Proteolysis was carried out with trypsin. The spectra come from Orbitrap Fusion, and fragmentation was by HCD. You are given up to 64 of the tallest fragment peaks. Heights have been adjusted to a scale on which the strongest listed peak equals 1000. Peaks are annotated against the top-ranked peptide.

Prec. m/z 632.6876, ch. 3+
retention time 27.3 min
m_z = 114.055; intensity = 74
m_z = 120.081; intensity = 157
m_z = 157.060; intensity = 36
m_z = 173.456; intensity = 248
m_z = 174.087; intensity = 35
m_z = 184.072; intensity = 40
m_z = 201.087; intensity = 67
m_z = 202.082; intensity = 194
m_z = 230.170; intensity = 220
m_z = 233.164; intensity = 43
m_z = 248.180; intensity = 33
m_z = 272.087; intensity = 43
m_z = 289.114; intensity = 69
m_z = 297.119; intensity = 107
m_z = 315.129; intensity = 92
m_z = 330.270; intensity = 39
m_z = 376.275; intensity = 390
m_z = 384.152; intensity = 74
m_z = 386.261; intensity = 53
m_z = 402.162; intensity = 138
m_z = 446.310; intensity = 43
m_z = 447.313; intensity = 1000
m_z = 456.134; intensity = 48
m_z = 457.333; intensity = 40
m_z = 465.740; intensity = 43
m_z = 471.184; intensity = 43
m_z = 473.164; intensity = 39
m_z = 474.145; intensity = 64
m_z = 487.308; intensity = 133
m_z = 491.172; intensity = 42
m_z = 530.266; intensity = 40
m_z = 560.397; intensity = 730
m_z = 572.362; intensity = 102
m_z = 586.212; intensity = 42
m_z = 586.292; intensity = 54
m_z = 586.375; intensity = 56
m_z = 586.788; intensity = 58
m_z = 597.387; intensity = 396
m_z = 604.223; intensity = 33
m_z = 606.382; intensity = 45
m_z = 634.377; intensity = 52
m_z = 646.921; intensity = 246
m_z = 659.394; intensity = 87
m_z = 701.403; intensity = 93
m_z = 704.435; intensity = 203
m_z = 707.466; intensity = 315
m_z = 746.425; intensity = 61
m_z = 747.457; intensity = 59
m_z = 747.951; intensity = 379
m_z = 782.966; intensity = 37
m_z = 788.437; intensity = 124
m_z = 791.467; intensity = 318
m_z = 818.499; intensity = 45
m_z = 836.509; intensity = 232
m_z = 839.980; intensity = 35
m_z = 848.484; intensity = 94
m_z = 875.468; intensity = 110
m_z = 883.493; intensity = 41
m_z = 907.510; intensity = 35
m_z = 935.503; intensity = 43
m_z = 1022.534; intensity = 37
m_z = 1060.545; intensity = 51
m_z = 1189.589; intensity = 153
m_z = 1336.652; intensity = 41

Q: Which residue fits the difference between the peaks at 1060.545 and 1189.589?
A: Peak-to-peak difference 129.044; matches glutamate (E), residue mass 129.043.

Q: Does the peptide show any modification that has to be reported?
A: Yes. Present: acetylation on the N-terminus, a TMT 6/10/11-plex tag on K8 and a TMT 6/10/11-plex tag on K13.

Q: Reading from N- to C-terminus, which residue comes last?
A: Lysine [K].

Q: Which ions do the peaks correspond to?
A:
376.275	y1 +K(+229.16)
447.313	y2 +A
560.397	y3 +L
707.466	y4 +F
836.509	y5 +E
597.387	y6^2+ +K(+229.16)
646.921	y7^2+ +V
704.435	y8^2+ +D
747.951	y9^2+ +S
791.467	y10^2+ +S
848.484	y11^2+ +N
114.055	b1 +(+42.01)-A
201.087	b2 +S
315.129	b3 +N
402.162	b4 +S
604.223	b6 +SD
1060.545	b8 +VK(+229.16)
1189.589	b9 +E
1336.652	b10 +F
818.499	y5-H2O
839.980	y11-NH3^2+
883.493	y12-NH3^2+
297.119	b3-H2O
384.152	b4-H2O
471.184	b5-H2O
586.212	b6-H2O
586.292	b9-H2O^2+
586.788	b9-NH3^2+
174.087	internal SN-CO
184.072	internal SN-H2O
202.082	internal SN
289.114	internal SNS
457.333	internal VK(+229.16)
487.308	internal K(+229.16)E
572.362	internal DVK(+229.16)
586.375	internal VK(+229.16)E
634.377	internal K(+229.16)EF
659.394	internal SDVK(+229.16)
701.403	internal DVK(+229.16)E
747.457	internal K(+229.16)EFL
120.081	F immonium
230.170	cleaved tag

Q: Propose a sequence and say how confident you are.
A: (+42.01)-ASNSSDVK(+229.16)EFLAK(+229.16)
Match confidence: 0.99

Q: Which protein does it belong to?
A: Isoform 2 of cAMP-dependent protein kinase catalytic subunit alpha (PRKACA, P17612-2), residues 2 to 14.

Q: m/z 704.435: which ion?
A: The peak at m/z 704.435 is the ion y8^2+, which here means the last 8 residues (DVKEFLAK), charge 2+.

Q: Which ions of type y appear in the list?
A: y1, y2, y3, y4, y5, y6, y7, y8, y9, y10 and y11.